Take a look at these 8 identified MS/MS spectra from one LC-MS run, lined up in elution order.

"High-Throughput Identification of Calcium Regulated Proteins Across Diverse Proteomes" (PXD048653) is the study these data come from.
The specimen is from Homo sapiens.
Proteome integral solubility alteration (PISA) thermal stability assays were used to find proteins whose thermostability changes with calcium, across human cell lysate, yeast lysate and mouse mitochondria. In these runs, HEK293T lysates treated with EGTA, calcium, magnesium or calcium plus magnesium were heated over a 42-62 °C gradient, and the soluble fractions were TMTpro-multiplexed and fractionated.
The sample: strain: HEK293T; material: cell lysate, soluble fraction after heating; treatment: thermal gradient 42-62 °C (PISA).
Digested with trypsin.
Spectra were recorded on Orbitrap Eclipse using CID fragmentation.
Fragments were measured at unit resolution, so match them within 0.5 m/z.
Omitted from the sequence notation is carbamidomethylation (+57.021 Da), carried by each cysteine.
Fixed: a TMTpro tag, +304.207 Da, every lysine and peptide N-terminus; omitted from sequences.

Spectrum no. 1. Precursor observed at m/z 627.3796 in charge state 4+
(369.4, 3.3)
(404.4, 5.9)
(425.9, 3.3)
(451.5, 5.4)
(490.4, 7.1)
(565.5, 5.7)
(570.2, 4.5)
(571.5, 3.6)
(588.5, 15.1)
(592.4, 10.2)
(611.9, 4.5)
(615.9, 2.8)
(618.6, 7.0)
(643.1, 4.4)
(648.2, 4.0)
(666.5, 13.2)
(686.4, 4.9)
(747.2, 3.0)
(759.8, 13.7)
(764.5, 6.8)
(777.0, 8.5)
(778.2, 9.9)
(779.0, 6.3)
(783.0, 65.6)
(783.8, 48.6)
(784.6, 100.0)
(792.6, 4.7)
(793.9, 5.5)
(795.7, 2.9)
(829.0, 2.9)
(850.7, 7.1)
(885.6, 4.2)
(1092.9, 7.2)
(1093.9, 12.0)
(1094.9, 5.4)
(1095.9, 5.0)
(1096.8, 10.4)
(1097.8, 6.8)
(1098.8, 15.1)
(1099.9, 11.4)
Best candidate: KLENEGKTENK [99%]
Elemental formula: C85[13C]28H192N20[15N]8O33 | Mass error: -0.6 ppm | Observed mass: 2505.489 Da | Stretches of unproven order: G6-K7, T8-E9
Interpreted peaks: y1 451.5, y2 565.5, y4 795.7, y6 2+ 643.1, y8 2+ 764.5, y10 2+ 885.6, b1 2+ 369.4, b2 850.7, b4 1093.9, b5 2+ 611.9, b4 13C 1094.9

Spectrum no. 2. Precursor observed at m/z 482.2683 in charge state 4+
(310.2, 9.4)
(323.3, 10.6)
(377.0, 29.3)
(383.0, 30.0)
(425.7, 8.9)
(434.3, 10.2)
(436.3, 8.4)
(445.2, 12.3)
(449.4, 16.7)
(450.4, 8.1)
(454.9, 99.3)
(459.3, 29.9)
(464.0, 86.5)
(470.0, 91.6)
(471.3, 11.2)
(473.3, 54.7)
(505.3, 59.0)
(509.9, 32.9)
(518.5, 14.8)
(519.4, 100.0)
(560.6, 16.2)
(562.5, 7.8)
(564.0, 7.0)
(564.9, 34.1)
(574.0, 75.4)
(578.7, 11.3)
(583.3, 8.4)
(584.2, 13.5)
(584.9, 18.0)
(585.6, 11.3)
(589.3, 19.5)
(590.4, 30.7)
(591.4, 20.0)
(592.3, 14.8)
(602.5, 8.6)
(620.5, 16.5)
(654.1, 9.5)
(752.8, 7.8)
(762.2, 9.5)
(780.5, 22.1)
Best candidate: VDTCHTPFGKR [98%]
Elemental formula: C72[13C]14H138N20[15N]4O23S | Mass error: +0.1 ppm | Observed mass: 1925.044 Da | Stretches of unproven order: P7-R11
Interpreted peaks: y5 2+ 454.9, y6 2+ 505.3, y7 2+ 574.0, y7 3+ 383.0, y8 2+ 654.1, y9 3+ 470.0, y10 2+ 762.2, b2 519.4, b3 620.5, b4 780.5, b5 2+ 459.3, b6 2+ 509.9, y10-H2O 2+ 752.8, b3-H2O 602.5

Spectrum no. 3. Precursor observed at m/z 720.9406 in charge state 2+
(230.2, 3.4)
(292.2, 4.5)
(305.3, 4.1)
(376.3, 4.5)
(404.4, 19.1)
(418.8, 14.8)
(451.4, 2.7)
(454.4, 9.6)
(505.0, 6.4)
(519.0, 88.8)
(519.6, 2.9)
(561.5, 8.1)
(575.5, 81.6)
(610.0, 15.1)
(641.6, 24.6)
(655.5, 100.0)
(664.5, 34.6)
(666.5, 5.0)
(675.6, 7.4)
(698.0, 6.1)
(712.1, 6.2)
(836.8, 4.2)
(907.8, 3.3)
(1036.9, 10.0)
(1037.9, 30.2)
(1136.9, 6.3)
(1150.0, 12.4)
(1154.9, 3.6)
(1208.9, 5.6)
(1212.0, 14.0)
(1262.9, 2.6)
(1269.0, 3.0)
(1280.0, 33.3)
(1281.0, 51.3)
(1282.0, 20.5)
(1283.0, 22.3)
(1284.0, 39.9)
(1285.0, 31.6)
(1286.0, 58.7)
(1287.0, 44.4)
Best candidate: VKAELCL [95%]
Elemental formula: C52[13C]14H115N11[15N]4O17S | Mass error: -0.0 ppm | Observed mass: 1439.867 Da | Stretches of unproven order: none
Interpreted peaks: y2 292.2, y6 1037.9, y6 2+ 519.6, b1 404.4, b2 836.8, b3 907.8, b4 1036.9, b5 1150.0, b5 2+ 575.5, b6 2+ 655.5, a1 376.3, prec-H2O 2+ 712.1

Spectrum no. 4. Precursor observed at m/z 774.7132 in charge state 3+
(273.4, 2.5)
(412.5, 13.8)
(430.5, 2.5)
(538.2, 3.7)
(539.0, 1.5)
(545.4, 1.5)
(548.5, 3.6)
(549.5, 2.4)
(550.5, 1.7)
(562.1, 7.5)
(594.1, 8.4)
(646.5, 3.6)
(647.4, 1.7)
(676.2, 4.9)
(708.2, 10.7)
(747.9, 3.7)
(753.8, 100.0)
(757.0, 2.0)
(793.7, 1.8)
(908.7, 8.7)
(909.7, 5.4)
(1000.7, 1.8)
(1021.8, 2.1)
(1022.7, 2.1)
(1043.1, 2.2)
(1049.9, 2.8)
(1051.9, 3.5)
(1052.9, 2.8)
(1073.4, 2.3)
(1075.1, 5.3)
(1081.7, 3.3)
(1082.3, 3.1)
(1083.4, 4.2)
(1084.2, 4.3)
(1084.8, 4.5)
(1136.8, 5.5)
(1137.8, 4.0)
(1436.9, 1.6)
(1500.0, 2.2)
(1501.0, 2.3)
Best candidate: ELVFDIDM[Oxidation]TDYDDVRR [99%]
Elemental formula: C94[13C]7H157N23[15N]2O35S | Mass error: +0.3 ppm | Observed mass: 2321.118 Da | Stretches of unproven order: E1-V3, M8-D10, Y11-D12, V14-R16
Interpreted peaks: y3 430.5, y4 545.4, y4 2+ 273.4, y9 2+ 594.1, y11 2+ 708.2, b3 646.5, b4 793.7, b5 908.7, b6 1021.8, b7 1136.8, b10 1500.0, y3-H2O or y6 2+ 412.5, b3 13C 647.4, b5 13C 909.7, b7 13C 1137.8, b10 13C 1501.0

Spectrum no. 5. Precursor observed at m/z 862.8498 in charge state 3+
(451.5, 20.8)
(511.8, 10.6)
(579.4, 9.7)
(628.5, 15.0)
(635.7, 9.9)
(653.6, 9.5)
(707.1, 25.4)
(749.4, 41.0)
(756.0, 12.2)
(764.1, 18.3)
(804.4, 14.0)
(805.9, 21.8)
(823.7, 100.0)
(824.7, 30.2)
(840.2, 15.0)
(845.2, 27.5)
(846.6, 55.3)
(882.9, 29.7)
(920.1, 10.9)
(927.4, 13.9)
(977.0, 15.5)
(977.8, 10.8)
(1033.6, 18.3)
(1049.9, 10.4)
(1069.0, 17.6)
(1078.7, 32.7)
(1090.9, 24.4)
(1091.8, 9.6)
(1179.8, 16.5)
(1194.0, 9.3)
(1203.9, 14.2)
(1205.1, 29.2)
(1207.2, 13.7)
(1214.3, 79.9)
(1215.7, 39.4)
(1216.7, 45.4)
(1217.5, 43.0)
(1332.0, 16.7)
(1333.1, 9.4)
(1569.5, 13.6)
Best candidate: TVEDDLLLQKPFQK [99%]
Elemental formula: C100[13C]21H199N21[15N]6O33 | Mass error: +1.0 ppm | Observed mass: 2585.528 Da | Stretches of unproven order: T1-D4, D5-L6, P11-F12
Interpreted peaks: y1 451.5, y2 579.4, y4 823.7, y5 2+ 628.5, y7 2+ 749.4, y8 2+ 805.9, y10 2+ 920.1, b7 1090.9, b8 1203.9, b9 1332.0, b10 2+ 882.9, b13 2+ 1069.0, b5-H2O 846.6, y4 13C 824.7, b7 13C 1091.8, b9 13C 1333.1

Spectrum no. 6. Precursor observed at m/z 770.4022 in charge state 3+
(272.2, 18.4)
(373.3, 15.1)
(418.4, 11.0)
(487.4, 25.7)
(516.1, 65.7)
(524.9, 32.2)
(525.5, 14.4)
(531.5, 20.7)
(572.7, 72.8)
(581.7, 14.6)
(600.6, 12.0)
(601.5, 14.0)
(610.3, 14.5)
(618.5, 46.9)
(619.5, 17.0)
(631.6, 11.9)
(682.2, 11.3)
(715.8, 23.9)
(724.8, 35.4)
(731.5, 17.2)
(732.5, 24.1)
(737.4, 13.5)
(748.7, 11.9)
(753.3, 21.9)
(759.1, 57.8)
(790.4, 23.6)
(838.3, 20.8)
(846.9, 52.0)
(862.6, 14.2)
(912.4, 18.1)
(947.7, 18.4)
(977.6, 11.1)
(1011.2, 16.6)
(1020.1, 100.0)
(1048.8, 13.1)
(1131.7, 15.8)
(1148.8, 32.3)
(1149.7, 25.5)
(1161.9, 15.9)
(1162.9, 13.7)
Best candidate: LLSNSQTLGNDMLMNTPR [99%]
Elemental formula: C90[13C]7H166N26[15N]2O32S2 | Mass error: +0.3 ppm | Observed mass: 2308.185 Da | Stretches of unproven order: S3-N4, S5-Q6, P17-R18
Interpreted peaks: y2 272.2, y3 373.3, y4 487.4, y5 618.5, y6 731.5, y7 862.6, y8 977.6, y10 1148.8, y11 2+ 631.6, y12 2+ 682.2, b1 418.4, b2 531.5, b4 732.5, b6 947.7, b7 1048.8, b7 2+ 524.9, b8 1161.9, b9 2+ 610.3, b11 2+ 724.8, b12 2+ 790.4, b14 2+ 912.4, y5 13C 619.5, y10 13C 1149.7, b8 13C 1162.9

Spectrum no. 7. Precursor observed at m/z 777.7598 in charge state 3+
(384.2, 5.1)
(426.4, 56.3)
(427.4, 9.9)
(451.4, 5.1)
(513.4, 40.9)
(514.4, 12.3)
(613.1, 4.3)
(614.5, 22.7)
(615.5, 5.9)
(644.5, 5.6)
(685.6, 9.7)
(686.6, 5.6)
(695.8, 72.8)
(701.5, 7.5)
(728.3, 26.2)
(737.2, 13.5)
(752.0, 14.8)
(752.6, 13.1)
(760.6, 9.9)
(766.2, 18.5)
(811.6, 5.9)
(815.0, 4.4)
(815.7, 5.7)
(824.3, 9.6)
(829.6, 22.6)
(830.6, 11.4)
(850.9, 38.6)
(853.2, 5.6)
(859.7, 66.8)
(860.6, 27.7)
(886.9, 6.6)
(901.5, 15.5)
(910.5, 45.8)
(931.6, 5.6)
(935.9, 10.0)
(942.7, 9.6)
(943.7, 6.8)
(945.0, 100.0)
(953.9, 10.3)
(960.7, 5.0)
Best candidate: VGALDVPASQFLGSATSPGPR [90%]
Elemental formula: C97[13C]7H168N26[15N]2O32 | Mass error: +0.9 ppm | Observed mass: 2330.258 Da | Stretches of unproven order: V1-D5, P7-F11, G13-S14, P18-R21
Interpreted peaks: y4 426.4, y5 513.4, y6 614.5, y7 685.6, y9 829.6, y10 942.7, y15 2+ 737.2, b5 760.6, b11 2+ 695.8, b12 2+ 752.0, b14 2+ 824.3, b17 2+ 953.9, y9-H2O 811.6, b10-H2O 2+ 613.1, b14-H2O 2+ 815.0, b15-H2O 2+ 850.9, b6 or b15 2+ 859.7, y4 13C 427.4, y5 13C 514.4, y6 13C 615.5, y9 13C 830.6, y10 13C 943.7

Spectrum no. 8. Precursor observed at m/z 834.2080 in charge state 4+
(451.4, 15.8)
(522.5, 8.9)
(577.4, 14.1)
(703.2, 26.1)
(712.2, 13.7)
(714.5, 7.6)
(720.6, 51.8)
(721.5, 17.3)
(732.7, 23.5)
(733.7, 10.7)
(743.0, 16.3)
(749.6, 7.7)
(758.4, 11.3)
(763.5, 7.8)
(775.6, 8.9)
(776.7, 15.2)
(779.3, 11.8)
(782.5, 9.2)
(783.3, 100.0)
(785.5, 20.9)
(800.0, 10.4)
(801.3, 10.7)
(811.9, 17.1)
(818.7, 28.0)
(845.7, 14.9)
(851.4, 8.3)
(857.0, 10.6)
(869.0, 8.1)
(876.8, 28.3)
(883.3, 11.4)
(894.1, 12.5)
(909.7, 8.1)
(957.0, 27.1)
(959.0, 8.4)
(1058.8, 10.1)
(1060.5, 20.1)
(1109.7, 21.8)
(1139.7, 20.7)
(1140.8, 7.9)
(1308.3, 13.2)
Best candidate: IM[Oxidation]VGSTDDPSVFSLPDSKLPGDK [90%]
Elemental formula: C129[13C]21H244N28[15N]6O47S | Mass error: +1.0 ppm | Observed mass: 3332.803 Da | Stretches of unproven order: I1-T6, P9-V11, S13-L14, P15-L19, P20-D22
Interpreted peaks: y1 451.4, y4 720.6, y9 2+ 783.3, y11 2+ 883.3, y12 2+ 957.0, y15 3+ 732.7, b6 909.7, b8 1139.7, b11 2+ 712.2, b12 2+ 785.5, b12-H2O 2+ 776.7, b14-H2O 2+ 876.8, b8 13C 1140.8